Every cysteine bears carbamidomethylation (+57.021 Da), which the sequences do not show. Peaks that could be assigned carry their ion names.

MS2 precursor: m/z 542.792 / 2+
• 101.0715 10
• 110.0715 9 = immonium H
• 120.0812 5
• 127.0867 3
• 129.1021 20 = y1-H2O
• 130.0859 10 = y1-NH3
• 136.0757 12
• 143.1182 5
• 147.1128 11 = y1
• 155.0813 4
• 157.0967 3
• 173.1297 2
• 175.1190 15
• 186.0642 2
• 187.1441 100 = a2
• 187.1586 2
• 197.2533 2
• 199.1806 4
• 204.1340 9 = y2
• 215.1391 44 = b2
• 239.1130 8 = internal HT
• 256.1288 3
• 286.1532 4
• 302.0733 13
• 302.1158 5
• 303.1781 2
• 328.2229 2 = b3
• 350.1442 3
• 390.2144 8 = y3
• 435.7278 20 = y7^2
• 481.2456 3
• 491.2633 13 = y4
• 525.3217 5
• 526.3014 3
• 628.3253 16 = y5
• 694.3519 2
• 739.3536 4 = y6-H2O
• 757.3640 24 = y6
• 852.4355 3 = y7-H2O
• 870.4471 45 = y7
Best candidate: TLIEHTWGK (0.99)
Formula: C50H77N13O14
Matched intensity: 76%
Organism: Liquorilactobacillus hordei
Order not fixed by the main ion series: T1-L2

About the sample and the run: Protease: trypsin. MS2 spectra: HCD, acquired on Q Exactive HF.